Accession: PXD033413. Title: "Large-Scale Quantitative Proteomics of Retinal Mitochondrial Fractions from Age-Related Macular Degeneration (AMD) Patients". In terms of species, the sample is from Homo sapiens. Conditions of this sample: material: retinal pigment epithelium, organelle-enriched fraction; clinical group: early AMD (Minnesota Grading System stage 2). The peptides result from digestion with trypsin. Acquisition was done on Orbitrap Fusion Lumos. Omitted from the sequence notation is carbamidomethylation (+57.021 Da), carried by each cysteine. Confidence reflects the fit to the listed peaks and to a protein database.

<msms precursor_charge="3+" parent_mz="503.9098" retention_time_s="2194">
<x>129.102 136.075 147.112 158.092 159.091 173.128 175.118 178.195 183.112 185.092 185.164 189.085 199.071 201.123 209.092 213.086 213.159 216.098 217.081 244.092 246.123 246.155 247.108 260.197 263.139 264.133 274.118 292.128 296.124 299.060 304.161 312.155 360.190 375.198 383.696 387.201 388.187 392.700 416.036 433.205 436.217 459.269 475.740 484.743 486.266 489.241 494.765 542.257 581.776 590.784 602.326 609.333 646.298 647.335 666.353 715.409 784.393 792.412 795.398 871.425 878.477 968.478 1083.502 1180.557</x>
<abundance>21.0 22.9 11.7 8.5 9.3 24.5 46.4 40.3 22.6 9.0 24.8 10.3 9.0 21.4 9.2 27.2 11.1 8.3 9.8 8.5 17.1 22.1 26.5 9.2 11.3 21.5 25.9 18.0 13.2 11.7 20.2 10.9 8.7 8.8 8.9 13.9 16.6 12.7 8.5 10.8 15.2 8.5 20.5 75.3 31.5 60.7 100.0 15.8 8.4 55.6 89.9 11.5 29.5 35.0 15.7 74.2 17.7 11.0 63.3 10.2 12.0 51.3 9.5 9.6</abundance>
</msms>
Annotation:
y1 +R 175.118
y2 +E 304.161
y3 +E 433.205
y5 +TL 647.335
y6 +H 784.393
y6(2+) 392.700
y7 +S 871.425
y7(2+) 436.217
y8 +P 968.478
y8(2+) 484.743
y9 +D 1083.502
y9(2+) 542.257
y10 +P 1180.557
y10(2+) 590.784
b2 +LS 201.123
y1-NH3 158.092
y6-H2O(2+) 383.696
y8-H2O(2+) 475.740
y10-H2O(2+) 581.776
y11-H2O(2+) 646.298
b2-H2O 183.112
b3-H2O 312.155
a2 173.128
Ranking:
1. LSEPDPSHTLEER (0.99)
Bonds covered: 10 of 12; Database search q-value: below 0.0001; Species: Homo sapiens; Residues the ladder does not order: L1-S2, T9-L10